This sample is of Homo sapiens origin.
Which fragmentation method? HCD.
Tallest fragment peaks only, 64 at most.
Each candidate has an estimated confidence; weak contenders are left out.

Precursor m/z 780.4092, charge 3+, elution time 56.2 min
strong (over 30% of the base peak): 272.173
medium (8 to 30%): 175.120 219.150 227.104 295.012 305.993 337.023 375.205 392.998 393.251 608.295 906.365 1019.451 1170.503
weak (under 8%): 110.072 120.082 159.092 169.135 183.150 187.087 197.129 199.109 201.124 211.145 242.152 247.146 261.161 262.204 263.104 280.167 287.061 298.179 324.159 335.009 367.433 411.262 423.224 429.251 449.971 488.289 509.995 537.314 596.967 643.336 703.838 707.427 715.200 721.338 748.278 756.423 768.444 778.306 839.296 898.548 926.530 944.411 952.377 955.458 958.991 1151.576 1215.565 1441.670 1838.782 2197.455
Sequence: FVQLPISIPEPVLQDM(+15.99)EDPR 99%
Elemental formula: C105H167N25O33S | Precursor mass error: +7.6 ppm | Share of listed intensity explained: 64% | Cleavages seen: 10 of 19 | Protein: POU domain class 2-associating factor 1 (POU2AF1, Q16633) | Protein positions: 205-224 | Residues the ladder does not order: F1-V2, P5-I8, P9-E10, P11-V12, D15-D18
Peak assignments:
175.120  y1
272.173  y2
778.306  y6
906.365  y7
1019.451  y8
1215.565  y10
608.295  y10 2+
1441.670  y12
721.338  y12 2+
247.146  b2
375.205  b3
488.289  b4
898.548  b8
955.458  y8-CH4SO
1151.576  y10-CH4SO
219.150  a2
169.135  internal PV-CO
183.150  internal LP-CO
197.129  internal PV
199.109  internal PE-CO
201.124  internal IS
211.145  internal LP
227.104  internal PE
242.152  internal QL
280.167  internal PIS-H2O
298.179  internal PIS
324.159  internal PEP
411.262  internal LPIS
423.224  internal PEPV
120.082  imm(F)